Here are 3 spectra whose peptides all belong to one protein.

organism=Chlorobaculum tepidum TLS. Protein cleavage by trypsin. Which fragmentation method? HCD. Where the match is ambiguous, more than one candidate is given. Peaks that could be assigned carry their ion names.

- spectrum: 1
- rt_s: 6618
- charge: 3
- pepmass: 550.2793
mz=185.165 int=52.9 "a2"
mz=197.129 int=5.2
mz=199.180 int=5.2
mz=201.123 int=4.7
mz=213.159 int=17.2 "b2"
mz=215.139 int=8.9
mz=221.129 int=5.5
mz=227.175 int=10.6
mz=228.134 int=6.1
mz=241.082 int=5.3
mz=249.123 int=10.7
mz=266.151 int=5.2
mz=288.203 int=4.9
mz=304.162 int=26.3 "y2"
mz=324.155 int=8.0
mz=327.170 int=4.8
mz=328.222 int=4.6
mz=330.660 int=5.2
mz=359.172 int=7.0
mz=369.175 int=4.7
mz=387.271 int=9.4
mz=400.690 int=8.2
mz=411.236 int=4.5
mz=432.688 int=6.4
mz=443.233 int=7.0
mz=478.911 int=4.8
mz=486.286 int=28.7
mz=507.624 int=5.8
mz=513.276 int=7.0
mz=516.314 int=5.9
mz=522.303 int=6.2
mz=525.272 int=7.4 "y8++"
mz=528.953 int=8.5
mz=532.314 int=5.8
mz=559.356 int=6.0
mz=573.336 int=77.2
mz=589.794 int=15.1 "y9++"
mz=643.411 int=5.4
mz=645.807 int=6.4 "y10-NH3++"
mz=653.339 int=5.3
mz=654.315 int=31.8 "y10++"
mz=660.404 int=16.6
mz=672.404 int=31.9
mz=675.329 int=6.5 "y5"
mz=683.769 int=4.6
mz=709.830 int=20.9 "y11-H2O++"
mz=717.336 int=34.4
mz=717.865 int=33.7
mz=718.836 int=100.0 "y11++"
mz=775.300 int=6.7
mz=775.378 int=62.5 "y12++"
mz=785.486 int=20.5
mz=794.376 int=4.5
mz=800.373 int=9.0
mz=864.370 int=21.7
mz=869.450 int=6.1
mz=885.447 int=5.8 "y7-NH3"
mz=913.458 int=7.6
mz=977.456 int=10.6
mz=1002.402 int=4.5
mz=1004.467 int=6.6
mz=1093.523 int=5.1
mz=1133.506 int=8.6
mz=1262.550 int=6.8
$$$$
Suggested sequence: VLEEEFAREIEER [0.99]
Looks chimeric with: RLNEM[Oxidation]GM[Oxidation]LVGEIVR (3+), giving y3 387.271, b4 513.276, y4 516.314, y5 573.336, y6 672.404, b6 717.336, y7 785.486, b7 864.370, b8 977.456

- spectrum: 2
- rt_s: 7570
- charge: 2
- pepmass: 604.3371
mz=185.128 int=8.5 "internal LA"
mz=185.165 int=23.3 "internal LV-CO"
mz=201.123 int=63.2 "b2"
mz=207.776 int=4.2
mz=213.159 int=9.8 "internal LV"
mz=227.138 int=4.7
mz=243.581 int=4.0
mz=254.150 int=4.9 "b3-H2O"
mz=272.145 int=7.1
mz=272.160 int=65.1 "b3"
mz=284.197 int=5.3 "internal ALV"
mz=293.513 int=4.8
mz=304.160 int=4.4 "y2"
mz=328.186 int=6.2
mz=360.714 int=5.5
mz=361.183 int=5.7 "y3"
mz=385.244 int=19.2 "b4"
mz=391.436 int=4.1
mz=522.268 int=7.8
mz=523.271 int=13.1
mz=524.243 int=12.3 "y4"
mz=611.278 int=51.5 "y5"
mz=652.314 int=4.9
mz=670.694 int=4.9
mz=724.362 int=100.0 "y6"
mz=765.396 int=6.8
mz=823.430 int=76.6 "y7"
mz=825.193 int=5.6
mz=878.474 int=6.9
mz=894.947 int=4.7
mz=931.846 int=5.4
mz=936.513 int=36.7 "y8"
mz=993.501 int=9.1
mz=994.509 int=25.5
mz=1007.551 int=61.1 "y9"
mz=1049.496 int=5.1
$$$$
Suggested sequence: SLALVLSYGER [0.99]

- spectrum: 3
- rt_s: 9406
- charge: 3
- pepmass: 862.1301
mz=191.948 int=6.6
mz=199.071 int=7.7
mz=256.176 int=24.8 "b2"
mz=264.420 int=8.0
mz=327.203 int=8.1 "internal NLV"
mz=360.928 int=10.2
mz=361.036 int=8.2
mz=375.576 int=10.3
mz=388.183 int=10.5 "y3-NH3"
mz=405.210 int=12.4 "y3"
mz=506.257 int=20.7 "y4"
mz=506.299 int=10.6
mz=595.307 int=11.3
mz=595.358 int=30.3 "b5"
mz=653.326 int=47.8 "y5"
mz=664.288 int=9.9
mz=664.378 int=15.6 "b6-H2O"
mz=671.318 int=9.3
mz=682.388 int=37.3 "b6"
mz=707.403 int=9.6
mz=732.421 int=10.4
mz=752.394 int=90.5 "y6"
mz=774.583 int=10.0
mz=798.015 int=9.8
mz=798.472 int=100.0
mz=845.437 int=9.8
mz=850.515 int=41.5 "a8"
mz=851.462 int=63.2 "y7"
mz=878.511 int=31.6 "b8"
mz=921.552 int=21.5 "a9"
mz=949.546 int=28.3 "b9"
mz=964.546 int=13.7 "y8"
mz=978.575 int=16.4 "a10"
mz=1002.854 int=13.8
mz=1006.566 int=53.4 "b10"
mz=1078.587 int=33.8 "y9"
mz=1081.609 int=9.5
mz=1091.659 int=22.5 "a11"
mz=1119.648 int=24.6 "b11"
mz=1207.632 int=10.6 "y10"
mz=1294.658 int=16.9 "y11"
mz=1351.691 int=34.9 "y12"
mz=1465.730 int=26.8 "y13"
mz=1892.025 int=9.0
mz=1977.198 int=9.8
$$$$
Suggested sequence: RVPLESPVAGLNGSENLVVFTTER [0.99]

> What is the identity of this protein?
Aspartokinase/homoserine dehydrogenase (CT2030, Q8KAX1).

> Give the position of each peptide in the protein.
SLALVLSYGER (115-125), VLEEEFAREIEER (373-385), RVPLESPVAGLNGSENLVVFTTER (761-784).

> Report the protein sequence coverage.
The peptides cover 48 of the 818 residues, i.e. 6%.